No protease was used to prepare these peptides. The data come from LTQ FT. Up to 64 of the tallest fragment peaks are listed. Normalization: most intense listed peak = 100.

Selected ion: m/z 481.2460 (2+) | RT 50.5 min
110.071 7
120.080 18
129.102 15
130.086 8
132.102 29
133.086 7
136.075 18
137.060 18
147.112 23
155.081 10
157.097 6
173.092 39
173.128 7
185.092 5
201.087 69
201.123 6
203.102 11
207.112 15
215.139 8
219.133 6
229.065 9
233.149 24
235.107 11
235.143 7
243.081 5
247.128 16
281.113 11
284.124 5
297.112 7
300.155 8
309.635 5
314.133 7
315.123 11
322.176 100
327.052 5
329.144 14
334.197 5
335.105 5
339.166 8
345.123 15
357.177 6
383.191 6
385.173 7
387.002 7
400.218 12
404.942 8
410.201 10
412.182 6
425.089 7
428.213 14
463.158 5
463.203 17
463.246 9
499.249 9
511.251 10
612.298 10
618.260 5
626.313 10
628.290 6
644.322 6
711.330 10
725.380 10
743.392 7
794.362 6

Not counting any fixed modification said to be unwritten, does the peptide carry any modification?
Negative.

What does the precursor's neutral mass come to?
Result 960.477 Da; calc: (m/z − 1.00728) × 2.

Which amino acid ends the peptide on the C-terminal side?
Leucine or isoleucine (L/I).

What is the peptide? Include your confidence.
AEVGAAETTL
Posterior probability: 0.99

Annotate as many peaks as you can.
132.102 (y1); 173.092 (a2); 201.087 (b2); 215.139 (y2-H2O); 233.149 (y2); 300.155 (b3); 329.144 (internal-GAAE); 334.197 (y3); 339.166 (b4-H2O); 357.177 (b4); 400.218 (a5); 410.201 (b5-H2O); 428.213 (b5); 499.249 (b6); 628.290 (b7); 644.322 (y7-H2O); 711.330 (b8-H2O); 743.392 (y8-H2O)